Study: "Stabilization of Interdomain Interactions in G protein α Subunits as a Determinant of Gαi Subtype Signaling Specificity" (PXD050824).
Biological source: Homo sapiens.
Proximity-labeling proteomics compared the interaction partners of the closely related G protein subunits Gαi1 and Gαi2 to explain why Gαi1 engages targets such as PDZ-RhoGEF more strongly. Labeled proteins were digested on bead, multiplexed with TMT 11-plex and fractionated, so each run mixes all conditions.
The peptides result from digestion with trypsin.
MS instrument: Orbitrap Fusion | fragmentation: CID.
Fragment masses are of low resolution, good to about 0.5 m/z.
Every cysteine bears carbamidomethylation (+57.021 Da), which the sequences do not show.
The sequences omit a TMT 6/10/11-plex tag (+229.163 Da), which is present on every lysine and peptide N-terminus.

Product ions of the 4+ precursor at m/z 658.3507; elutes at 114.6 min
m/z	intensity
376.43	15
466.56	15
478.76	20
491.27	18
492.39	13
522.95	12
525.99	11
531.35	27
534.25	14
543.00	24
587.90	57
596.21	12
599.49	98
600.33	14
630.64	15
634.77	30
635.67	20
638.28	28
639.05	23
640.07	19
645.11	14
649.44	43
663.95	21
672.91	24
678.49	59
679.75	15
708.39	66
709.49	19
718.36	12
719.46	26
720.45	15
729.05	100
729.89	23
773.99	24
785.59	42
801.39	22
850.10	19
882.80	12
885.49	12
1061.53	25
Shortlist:
* LTNENMEITSALQSEQHVK [99%]
Modified residues: only the fixed ones; Molecular formula: C106[13C]8H190N28[15N]2O38S; Precursor mass error: -1.9 ppm; Explained intensity: 59%; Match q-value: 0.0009; From protein: Golgin subfamily A member 2 (GOLGA2, Q08379); Position in protein: 559-577; Protein's organism: Homo sapiens
Peak annotations:
729.05  y11^2
599.49  y8^2
708.39  b11-H2O^2
678.49  y10^2
587.90  b8^2
785.59  y12^2
634.77  y9^2
638.28  b9^2
1061.53  b7
672.91  b10-H2O^2
543.00  y7^2
773.99  b12^2
801.39  b5
850.10  y13^2
376.43  y1